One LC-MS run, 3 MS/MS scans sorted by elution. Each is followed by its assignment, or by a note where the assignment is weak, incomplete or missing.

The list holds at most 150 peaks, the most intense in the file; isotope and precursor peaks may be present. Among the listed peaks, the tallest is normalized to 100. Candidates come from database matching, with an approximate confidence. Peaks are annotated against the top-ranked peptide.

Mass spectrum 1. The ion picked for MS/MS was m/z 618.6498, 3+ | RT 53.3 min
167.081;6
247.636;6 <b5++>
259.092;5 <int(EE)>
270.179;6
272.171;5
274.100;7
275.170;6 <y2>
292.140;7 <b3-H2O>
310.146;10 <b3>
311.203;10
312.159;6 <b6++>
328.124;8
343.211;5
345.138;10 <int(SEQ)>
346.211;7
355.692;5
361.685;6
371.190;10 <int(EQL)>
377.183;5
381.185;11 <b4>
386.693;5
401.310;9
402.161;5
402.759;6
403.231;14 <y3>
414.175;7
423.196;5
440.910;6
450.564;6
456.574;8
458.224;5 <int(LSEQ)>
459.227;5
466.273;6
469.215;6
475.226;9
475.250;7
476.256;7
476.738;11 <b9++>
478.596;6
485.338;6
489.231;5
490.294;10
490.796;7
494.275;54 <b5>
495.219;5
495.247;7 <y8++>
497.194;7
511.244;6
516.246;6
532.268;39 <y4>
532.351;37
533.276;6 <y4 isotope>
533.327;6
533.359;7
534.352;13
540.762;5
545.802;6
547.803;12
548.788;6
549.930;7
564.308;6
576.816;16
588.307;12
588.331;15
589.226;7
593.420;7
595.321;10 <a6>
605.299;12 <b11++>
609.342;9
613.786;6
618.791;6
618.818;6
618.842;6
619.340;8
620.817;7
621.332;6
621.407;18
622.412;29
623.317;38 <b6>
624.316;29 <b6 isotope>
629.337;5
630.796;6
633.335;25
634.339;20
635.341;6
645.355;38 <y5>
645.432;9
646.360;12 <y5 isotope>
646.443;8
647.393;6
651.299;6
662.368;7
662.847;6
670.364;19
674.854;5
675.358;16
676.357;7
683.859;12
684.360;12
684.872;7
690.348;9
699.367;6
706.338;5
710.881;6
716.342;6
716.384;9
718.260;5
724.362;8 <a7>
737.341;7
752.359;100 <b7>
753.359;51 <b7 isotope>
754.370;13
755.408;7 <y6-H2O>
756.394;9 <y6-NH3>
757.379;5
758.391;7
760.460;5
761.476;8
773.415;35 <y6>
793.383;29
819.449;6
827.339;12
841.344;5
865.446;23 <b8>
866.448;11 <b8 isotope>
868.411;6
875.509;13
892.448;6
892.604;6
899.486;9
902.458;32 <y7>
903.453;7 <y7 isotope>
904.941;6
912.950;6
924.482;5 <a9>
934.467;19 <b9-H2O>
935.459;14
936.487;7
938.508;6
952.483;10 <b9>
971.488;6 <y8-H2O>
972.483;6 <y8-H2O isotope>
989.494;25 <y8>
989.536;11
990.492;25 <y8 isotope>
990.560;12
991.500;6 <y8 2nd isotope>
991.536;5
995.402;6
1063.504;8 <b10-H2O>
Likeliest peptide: HATALEELSEQLEQAK[Carbamidomethyl] (uncertain, 40%) or HATALEELSEQLE[Carbamidomethyl]QAK (outside chance, 15%)
These differ only in where the modification sits.

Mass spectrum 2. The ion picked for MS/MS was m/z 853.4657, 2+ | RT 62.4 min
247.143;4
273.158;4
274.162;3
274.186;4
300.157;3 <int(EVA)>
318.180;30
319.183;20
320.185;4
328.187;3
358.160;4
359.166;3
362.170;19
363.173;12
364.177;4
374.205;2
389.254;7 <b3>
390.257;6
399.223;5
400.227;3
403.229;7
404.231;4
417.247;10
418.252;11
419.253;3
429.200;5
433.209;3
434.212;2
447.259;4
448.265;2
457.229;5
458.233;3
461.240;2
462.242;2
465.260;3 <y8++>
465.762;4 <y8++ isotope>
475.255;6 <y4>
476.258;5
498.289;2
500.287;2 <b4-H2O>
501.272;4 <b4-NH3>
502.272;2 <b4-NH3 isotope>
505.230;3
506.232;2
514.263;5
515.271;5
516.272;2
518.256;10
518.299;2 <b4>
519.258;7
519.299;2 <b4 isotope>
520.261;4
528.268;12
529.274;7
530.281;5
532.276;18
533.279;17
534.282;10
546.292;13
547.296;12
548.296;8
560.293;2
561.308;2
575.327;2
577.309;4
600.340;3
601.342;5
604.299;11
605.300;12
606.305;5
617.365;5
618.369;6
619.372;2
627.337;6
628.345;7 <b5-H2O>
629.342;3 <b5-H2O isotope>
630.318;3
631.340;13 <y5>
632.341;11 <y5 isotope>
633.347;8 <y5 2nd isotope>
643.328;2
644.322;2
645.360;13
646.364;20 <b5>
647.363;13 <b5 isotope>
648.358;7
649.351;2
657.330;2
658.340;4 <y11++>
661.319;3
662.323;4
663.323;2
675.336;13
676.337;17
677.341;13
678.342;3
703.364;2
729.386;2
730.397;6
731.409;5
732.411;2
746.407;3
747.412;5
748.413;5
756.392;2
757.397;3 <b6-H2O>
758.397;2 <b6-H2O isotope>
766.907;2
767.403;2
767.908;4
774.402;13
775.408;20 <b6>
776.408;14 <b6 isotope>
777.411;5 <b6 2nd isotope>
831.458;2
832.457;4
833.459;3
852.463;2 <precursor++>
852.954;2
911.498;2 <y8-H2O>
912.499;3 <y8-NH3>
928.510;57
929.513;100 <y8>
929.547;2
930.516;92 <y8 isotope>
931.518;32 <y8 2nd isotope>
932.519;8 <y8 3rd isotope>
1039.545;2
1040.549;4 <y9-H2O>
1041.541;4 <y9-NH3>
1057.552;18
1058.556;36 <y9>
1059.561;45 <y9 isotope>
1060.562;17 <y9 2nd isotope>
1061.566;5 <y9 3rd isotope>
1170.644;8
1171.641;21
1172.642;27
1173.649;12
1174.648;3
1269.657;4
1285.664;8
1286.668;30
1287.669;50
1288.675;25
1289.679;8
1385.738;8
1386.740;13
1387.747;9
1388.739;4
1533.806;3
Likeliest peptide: KLFEQEVAQREAQK picked at isotope +2 (outside chance, 35%)

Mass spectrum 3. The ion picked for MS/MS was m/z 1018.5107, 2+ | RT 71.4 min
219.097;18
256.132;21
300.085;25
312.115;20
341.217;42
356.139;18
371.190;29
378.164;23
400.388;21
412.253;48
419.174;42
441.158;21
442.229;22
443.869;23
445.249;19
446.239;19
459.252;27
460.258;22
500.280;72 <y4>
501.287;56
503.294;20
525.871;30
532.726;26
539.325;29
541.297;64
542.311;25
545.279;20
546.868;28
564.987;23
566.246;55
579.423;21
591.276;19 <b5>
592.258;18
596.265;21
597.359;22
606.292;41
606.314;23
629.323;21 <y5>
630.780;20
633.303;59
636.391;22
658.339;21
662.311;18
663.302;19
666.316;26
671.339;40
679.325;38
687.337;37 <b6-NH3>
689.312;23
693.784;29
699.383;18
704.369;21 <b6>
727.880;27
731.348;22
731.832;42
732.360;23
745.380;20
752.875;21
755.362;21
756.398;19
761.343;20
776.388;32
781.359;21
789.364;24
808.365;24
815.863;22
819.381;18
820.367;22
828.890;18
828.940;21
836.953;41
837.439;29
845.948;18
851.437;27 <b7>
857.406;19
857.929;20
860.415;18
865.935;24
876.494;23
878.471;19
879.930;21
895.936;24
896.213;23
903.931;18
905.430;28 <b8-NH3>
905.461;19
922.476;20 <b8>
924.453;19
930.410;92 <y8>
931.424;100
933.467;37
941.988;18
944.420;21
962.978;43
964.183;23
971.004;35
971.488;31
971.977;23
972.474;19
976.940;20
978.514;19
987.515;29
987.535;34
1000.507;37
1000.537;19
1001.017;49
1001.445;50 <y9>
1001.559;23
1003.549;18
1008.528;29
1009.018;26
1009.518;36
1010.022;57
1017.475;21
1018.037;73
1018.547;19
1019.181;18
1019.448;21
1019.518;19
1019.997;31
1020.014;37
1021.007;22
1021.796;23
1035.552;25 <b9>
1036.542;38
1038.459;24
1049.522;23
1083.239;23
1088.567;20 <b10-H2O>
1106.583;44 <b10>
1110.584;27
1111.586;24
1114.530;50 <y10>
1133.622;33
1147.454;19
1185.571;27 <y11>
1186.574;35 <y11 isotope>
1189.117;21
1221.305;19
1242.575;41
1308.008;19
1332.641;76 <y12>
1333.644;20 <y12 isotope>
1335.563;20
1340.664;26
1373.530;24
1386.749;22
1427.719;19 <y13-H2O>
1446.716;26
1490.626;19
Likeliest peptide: SFIENLFALAGDEEPEVR (favoured, 80%)

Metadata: The sample derives from Homo sapiens. Sample details: strain: FreeStyle 293-F; material: cells; treatment: vehicle (DMSO); time: 10 min. Proteolytic enzyme: trypsin.